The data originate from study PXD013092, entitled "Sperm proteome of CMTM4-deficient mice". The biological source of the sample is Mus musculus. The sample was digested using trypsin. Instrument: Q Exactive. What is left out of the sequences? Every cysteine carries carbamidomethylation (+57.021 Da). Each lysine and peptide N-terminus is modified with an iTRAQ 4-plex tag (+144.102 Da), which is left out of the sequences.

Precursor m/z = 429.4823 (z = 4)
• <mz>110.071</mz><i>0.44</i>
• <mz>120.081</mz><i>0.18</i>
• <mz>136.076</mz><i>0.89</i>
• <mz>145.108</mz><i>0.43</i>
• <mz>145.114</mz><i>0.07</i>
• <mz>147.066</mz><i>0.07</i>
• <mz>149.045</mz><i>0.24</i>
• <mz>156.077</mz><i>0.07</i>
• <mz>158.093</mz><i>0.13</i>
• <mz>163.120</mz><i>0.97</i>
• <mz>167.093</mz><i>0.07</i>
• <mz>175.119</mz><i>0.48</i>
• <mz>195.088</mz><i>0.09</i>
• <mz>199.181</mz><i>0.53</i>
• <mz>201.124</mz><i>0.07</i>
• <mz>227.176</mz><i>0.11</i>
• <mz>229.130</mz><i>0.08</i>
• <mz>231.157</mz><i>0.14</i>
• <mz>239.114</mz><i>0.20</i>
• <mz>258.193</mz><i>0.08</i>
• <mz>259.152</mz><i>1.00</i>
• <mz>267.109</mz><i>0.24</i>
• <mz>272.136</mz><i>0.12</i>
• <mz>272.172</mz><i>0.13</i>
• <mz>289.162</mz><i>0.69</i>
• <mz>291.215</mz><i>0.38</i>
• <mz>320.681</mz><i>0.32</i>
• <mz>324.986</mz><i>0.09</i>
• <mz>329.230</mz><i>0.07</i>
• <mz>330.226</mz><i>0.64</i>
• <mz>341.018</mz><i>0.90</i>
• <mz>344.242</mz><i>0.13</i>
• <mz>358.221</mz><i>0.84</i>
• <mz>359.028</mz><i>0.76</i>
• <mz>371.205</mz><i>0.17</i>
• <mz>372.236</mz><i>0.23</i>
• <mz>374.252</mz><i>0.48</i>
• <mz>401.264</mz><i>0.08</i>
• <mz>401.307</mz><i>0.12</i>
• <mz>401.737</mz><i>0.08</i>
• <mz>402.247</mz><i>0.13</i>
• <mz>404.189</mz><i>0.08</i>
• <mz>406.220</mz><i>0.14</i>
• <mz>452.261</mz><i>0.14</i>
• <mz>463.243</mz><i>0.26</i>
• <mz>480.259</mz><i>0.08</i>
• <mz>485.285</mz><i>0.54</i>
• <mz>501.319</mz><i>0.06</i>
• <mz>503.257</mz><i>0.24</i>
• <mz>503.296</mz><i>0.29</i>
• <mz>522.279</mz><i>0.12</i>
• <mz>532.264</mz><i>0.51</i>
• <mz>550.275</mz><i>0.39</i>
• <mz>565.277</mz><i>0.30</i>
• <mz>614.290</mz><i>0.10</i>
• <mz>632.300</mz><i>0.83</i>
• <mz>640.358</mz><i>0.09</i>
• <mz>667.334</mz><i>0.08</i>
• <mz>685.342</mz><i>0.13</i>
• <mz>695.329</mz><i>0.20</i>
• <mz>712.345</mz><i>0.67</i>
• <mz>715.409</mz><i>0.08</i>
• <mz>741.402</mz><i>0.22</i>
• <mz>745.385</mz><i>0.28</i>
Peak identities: y1 291.215; y3 503.296; y4 640.358; y4²⁺ 320.681; y8²⁺ 565.277; b1 259.152; b2 372.236; b5 715.409; y3-H2O 485.285; a1 231.157; a2 344.242; imm(H) 110.071; cleaved tag 145.108
Suggested sequence: NITLETVCHDPK
Assignment confidence: high
Modified residues: only the fixed ones
Chemical formula: C68[13C]6H123N19[15N]2O23S
Intensity explained: 23%
Bond coverage: 7 of 11
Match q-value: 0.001
Species: Mus musculus